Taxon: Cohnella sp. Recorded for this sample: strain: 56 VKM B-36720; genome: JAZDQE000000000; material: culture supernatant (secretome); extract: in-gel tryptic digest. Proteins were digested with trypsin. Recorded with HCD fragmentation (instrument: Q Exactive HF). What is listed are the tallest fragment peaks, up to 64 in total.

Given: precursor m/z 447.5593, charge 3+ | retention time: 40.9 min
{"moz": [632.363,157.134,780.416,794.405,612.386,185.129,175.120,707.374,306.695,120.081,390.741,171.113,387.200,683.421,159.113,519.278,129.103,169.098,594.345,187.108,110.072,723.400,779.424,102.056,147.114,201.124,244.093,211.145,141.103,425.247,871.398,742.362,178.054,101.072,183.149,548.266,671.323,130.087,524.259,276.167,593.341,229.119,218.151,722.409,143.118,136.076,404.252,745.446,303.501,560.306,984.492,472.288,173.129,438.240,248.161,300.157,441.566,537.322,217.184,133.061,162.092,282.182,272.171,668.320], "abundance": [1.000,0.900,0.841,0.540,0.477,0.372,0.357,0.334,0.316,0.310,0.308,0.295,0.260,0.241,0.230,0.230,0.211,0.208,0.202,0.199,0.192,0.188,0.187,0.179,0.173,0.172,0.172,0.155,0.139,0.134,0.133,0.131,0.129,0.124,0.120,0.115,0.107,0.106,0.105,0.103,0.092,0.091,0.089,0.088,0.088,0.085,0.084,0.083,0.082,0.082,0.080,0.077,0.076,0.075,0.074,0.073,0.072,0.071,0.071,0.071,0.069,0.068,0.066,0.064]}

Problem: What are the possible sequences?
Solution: IDQLEAFHPDR
Conf.: 99%

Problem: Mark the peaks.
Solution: y(1) at 175.120, y(3) at 387.200, y(4) at 524.259, y(5) at 671.323, y(6) at 742.362, y(7) at 871.398, y(8) at 984.492, b(2) at 229.119, y(9)-NH3²⁺ at 548.266, a(2) at 201.124, imm. Q at 101.072, imm. E at 102.056, imm. H at 110.072, imm. F at 120.081

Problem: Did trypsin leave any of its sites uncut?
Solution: It has none.

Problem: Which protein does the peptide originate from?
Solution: Signal recognition particle protein (ffh, A0A3D9KJM9, Cohnella phaseoli), residues 279 to 289 (shared; other genes: 1).